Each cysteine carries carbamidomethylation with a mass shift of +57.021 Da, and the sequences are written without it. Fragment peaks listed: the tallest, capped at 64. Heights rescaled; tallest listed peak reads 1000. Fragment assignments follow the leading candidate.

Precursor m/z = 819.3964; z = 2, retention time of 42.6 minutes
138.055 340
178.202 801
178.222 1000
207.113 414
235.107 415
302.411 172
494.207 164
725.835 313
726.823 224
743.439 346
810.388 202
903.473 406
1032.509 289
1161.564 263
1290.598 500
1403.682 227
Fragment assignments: 743.439 [y6]; 903.473 [y7]; 1032.509 [y8]; 1161.564 [y9]; 1290.598 [y10]; 1403.682 [y11]; 235.107 [b2]; 207.113 [a2]; 810.388 [parent-H2O^2]
Call: AYLEEECPETLRK (confidence 0.99)
Chemical formula: C70H112N18O25S
Bonds covered: 6 of 12
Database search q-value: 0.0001
Measured neutral mass: 1636.778 Da

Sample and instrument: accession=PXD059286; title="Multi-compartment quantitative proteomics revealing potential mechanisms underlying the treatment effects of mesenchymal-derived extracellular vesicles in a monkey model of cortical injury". This sample is of Macaca mulatta origin. Recorded for this sample: material: depleted plasma; health: cortical injury of primary motor cortex; time: 14 days after injury (before second infusion). Proteins were cut into peptides with trypsin. How were the spectra acquired? On Orbitrap Fusion Lumos, using HCD.